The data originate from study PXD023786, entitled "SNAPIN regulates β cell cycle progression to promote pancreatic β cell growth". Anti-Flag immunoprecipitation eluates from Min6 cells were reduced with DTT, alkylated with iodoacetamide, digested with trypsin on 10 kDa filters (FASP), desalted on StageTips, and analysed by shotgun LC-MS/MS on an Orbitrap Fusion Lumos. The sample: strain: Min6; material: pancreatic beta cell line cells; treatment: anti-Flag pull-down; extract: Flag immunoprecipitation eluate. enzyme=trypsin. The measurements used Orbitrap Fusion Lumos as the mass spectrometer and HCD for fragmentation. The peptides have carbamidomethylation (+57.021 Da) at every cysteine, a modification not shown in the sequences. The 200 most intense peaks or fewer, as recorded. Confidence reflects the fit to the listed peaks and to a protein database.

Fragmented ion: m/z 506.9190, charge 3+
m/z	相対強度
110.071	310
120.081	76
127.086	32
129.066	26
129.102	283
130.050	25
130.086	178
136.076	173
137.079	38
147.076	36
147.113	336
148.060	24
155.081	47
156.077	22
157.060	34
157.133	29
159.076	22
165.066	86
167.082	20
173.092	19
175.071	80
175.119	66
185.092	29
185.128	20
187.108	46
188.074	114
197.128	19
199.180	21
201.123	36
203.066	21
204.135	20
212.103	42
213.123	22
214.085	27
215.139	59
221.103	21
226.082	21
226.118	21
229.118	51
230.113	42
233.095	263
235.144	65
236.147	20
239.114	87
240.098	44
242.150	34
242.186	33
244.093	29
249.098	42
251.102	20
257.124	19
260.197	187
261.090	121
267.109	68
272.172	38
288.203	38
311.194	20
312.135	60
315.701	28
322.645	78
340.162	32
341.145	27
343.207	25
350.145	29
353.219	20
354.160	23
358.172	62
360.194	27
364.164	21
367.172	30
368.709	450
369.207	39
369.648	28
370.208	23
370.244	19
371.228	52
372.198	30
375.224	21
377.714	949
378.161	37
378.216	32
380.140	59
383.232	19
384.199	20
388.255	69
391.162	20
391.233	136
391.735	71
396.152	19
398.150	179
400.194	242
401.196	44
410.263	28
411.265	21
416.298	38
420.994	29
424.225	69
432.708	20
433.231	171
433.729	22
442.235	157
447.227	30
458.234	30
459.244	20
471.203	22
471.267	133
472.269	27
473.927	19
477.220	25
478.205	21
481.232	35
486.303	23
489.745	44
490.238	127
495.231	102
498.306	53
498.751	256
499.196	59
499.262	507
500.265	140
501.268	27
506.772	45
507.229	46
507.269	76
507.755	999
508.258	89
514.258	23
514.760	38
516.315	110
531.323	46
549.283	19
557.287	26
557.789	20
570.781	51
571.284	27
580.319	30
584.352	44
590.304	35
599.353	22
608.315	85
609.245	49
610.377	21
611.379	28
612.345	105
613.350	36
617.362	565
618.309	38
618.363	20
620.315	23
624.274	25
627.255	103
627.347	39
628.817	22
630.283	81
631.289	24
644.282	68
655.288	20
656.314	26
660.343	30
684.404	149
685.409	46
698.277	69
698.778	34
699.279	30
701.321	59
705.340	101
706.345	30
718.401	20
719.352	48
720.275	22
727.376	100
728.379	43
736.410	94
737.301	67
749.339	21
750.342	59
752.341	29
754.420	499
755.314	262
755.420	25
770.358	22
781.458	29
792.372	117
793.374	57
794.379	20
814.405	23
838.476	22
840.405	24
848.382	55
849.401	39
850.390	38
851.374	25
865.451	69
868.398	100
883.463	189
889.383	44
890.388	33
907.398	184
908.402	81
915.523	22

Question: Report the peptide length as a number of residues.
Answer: Its length is 14 residues.

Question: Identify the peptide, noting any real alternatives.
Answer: {"RGGEVLDSSQDDIK": "99%"}

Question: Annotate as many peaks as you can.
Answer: 129.102 -> y1-H2O+, 130.086 -> y1-NH3+, 147.113 -> y1+, 242.186 -> y2-H2O+, 260.197 -> y2+, 372.198 -> a4+, 375.224 -> y3+, 400.194 -> b4+, 401.196 -> b4+ M+1, 471.267 -> a5+, 472.269 -> a5+ M+1, 499.262 -> b5+, 500.265 -> b5+ M+1, 501.268 -> b5+ M+2, 584.352 -> a6+, 612.345 -> b6+, 613.350 -> b6+ M+1, 618.309 -> y5+, 630.283 -> b12++, 705.340 -> y6+, 706.345 -> y6+ M+1, 727.376 -> b7+, 728.379 -> b7+ M+1, 792.372 -> y7+, 793.374 -> y7+ M+1, 794.379 -> y7+ M+2, 814.405 -> b8+, 889.383 -> y8-H2O+, 890.388 -> y8-H2O+ M+1, 907.398 -> y8+, 908.402 -> y8+ M+1

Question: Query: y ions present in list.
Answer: y1, y2, y3, y5, y6, y7 and y8.

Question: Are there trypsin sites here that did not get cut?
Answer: The peptide has 1, after R1.

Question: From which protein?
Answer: ATP-dependent clpX-like chaperone, mitochondrial (Clpx, Q9JHS4), residues 271 to 284.

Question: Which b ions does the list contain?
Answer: b4, b5, b6, b7, b8 and b12.